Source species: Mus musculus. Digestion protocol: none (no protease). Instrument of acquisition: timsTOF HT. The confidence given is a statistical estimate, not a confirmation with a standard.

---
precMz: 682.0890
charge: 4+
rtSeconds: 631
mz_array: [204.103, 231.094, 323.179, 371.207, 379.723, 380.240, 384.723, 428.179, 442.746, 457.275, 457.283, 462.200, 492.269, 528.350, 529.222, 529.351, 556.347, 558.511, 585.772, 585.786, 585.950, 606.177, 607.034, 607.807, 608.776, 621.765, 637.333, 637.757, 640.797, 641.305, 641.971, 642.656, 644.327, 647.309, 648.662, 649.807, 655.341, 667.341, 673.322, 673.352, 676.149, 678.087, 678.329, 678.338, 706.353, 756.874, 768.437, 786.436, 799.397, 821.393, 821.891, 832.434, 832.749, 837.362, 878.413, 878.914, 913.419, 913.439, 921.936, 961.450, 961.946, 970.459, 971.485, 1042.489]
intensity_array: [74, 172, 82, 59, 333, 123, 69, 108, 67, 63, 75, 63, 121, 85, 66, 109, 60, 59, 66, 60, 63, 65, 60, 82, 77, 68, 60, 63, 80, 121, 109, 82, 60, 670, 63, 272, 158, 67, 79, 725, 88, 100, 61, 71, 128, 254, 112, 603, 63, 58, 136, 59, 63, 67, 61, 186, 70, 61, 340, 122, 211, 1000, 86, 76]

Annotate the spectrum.
- 913.439: y7
- 1042.489: y8
- 585.772: y9++
- 649.807: y10++
- 706.353: y11++
- 756.874: y12++
- 821.393: y13++
- 878.413: y14++
- 585.950: y14+++
- 921.936: y15++
- 970.459: y16++
- 647.309: y16+++
- 799.397: y20+++
- 832.434: y21+++
- 231.094: b2
- 673.352: b6
- 786.436: b7
- 640.797: y10-H2O++
- 641.305: y10-NH3++
- 913.419: y15-NH3++
- 961.450: y16-H2O++
- 961.946: y16-NH3++
- 655.341: b6-H2O
- 768.437: b7-H2O
- 384.723: b7-H2O++
- 428.179: internal-PSNE
- 457.275: internal-KNTL
- 529.222: internal-PSNET

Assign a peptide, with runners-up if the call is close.
TEVKNTLPSNETIQQEKEHNERT
Match confidence: very high
Not ruled out: none in contention

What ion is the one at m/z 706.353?
The signal at m/z 706.353 corresponds to y11++, namely the last 11 residues (IQQEKEHNERT), charge 2+.